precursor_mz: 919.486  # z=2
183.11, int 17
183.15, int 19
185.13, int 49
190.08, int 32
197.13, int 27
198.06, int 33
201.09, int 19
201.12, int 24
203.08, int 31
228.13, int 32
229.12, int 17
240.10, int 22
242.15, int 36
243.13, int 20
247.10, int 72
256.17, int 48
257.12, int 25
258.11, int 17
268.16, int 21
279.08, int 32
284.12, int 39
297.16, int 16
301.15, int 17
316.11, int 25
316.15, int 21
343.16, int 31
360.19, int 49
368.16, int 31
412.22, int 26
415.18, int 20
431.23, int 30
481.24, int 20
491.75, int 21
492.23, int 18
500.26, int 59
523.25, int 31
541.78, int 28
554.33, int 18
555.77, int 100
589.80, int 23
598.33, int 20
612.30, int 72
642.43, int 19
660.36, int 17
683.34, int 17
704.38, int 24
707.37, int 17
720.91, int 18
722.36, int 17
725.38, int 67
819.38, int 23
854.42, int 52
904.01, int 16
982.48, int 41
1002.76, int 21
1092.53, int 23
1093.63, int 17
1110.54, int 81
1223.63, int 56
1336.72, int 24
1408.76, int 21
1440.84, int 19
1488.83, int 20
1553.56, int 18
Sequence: PADKEALEQQILAALGGN (prob. 99%)
Chemical formula: C79H132N22O28; Calculated mass: 1836.9581 Da; Matched intensity: 62%; Bonds covered: 13 of 17; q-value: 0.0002; Protein: Thiol:disulfide interchange protein DsbE, putative (CT1072, Q8KDH8); Residues: 153-170; Organism: Chlorobaculum tepidum; Neutral mass: 1836.957 Da; Order not fixed by the main ion series: P1-D3, E5-A6, G17-N18
Peak identities:
b10^2+: 555.77
b10: 1110.54
y3: 247.10
b6: 612.30
b7: 725.38
b11: 1223.63
b8: 854.42
y4: 360.19
int(AL): 185.13
int(LAA): 256.17
b9: 982.48
b3: 284.12
int(QI): 242.15
y2: 190.08
int(LGG): 228.13
b5-H2O: 523.25
y4-NH3: 343.16
y5: 431.23
b4: 412.22
int(QQ): 257.12
b12: 1336.72
b13^2+: 704.38
b10-H2O: 1092.53
int(EQ-H2O): 240.10
b9^2+: 491.75
y14-H2O: 1408.76
int(LE): 243.13
y7-NH3: 598.33
int(EA): 201.09
b7-H2O: 707.37
int(EQ): 258.11

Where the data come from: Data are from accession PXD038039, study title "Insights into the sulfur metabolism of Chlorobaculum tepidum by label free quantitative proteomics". The material is from Chlorobaculum tepidum TLS. Sample details: material: whole cell lysate; time: 20 hours post incubation. The digest was prepared with trypsin. The experiment used HCD for fragmentation.